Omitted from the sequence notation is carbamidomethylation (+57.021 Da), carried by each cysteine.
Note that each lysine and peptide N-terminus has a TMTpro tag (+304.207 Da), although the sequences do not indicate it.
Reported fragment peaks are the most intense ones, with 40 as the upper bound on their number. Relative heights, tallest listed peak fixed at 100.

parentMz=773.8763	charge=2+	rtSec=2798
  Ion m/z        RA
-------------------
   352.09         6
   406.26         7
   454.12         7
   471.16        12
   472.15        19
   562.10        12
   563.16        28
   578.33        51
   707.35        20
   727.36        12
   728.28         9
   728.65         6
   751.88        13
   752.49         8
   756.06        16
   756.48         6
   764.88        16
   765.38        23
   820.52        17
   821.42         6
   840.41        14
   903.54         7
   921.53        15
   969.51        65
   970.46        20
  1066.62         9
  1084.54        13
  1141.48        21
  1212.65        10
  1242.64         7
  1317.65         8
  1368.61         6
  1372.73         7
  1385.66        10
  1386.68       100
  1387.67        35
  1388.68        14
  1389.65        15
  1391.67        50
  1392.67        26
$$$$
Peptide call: TGDEITYQCR
Conf.: very strong
Next best: -
Formula: C58[13C]7H104N16[15N]2O23S
Mass error: -2.4 ppm
Bonds covered: 7 of 9
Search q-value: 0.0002
Precursor neutral mass: 1545.738 Da
Peak assignments:
- b_1, 406.26
- b_3, 578.33
- b_4, 707.35
- y_5, 727.36
- p-H2O²⁺, 764.88
- b_5, 820.52
- b_5 M+1, 821.42
- y_6, 840.41
- b_6-H2O, 903.54
- b_6, 921.53
- y_7, 969.51
- y_7 M+1, 970.46
- b_7-H2O, 1066.62
- y_8 or b_7, 1084.54
- y_9, 1141.48
- b_8, 1212.65
- b_9, 1372.73

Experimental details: Organism(s): Homo sapiens. OOPS (AGPC phase partition) interfaces and inputs solubilised in RapiGest, reduced, alkylated, trypsin digested, TMTpro labelled, high-pH reverse-phase fractionated; nano-LC C18 on Orbitrap Eclipse, DDA with TMT MS2/MS3. Sample details: material: cultured cells; extract: OOPS interface (RNA-bound proteins); mixed conditions: mesothelioma patient-derived cell lines 7T, 8T, 13T and healthy primary control cells. For digestion, trypsin was used. Fragmented using CID. Fragment m/z values are accurate only to about 0.5.